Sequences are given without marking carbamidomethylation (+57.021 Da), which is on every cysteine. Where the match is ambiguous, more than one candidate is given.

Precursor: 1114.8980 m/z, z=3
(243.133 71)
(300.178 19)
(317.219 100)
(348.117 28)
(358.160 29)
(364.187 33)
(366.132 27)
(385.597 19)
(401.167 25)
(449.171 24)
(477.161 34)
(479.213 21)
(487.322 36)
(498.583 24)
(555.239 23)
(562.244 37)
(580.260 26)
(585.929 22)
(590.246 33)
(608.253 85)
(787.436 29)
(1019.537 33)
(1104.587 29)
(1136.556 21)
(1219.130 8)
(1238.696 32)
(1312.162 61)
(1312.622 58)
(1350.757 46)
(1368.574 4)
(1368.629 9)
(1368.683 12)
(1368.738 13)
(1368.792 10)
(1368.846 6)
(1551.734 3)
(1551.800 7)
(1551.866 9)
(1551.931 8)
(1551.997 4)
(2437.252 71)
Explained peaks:
mz,ion
317.219,y3 +IGK
487.322,y5 +AV
787.436,y8 +AND
1350.757,y13
243.133,b2 +IE
358.160,b3 +D
608.253,b5 +SY
590.246,b5-H2O
580.260,a5
364.187,int(SYI)
401.167,int(DDAV)
479.213,int(DSYI)
Interpretation: IEDSYIWDDAVIEDGATVLHSIIANDAVIGK
Confidence: 60%
Not ruled out: other (40%)
Neutral mass: 3341.672 Da

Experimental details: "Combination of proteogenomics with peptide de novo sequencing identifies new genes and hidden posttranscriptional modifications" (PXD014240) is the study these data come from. The sample is from Sordaria macrospora. Recorded for this sample: strain: R19027 (wild type); genotype: wild type; genome: PRJNA391581; material: mycelium; time: 7 days; medium: BMM liquid medium; method: trypsin digestion, pH 8. The enzyme used for digestion was trypsin.